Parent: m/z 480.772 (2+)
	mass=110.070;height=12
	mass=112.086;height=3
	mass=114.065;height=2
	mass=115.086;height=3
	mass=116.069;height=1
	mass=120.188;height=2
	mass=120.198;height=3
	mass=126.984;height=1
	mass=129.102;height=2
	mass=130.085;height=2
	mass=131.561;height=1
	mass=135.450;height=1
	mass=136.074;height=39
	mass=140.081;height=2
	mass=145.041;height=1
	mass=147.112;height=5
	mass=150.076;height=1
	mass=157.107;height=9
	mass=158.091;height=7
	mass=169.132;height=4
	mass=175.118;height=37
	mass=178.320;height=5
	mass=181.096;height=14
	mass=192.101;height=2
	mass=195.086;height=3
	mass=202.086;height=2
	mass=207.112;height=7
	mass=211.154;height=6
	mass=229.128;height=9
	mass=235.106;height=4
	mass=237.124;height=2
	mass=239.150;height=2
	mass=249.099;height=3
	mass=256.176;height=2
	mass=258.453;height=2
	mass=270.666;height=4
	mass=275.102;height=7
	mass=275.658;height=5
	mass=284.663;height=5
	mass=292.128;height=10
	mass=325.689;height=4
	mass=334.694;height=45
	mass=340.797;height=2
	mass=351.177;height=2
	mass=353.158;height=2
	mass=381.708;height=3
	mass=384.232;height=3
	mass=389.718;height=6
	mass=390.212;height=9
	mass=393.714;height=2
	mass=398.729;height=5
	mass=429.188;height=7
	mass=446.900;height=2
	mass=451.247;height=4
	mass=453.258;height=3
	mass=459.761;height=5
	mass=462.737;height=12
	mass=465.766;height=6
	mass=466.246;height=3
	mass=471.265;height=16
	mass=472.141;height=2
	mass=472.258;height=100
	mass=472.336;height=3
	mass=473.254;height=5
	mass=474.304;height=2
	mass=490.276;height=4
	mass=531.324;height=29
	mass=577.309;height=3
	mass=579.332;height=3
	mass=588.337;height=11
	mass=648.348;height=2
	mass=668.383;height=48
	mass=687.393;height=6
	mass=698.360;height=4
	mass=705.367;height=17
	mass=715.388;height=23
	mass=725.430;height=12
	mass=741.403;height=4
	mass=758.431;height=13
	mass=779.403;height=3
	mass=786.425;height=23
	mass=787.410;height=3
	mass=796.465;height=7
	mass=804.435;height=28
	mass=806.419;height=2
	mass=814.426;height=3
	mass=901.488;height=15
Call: RVGASPFAR [0.99]
Modifications: none
Molecular formula: C42H69N15O11
Matched intensity: 45%
Bond coverage: 8 of 8
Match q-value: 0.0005
Residues the ladder does not order: none
Peak identities: imm R-NH3 at 112.09 | y1-H2O+ at 157.11 | y1-NH3+ at 158.09 | y1+ at 175.12 | y2-NH3+ at 229.13 | y4-NH3++ at 237.12 | b2-NH3+ at 239.15 | b2+ at 256.18 | b6-H2O++ at 275.66 | b6++ at 284.66 | b4+ at 384.23 | b8++ at 393.71 | b5-H2O+ at 453.26 | b5+ at 471.27 | precursor-NH3++ at 472.26 | y4-NH3+ at 473.25 | y4+ at 490.28 | y5+ at 577.31 | y6+ at 648.35 | a7+ at 687.39 | b7-NH3+ at 698.36 | y7+ at 705.37 | b7+ at 715.39 | a8+ at 758.43 | b8+ at 786.43 | y8-NH3+ at 787.41 | y8+ at 804.44

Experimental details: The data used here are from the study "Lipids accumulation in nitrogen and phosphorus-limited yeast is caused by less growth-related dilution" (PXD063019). Species in the dataset: Yarrowia lipolytica and Rhodotorula toruloides. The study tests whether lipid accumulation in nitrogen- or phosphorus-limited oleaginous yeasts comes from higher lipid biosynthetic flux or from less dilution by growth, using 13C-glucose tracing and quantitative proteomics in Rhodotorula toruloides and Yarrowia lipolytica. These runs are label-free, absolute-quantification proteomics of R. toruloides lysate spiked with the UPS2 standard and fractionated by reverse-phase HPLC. Recorded for this sample: strain: IFO0880; material: cells; method: label-free data-dependent acquisition, Orbitrap Fusion Lumos. Cleaved with trypsin. For these spectra the fragmentation method was HCD.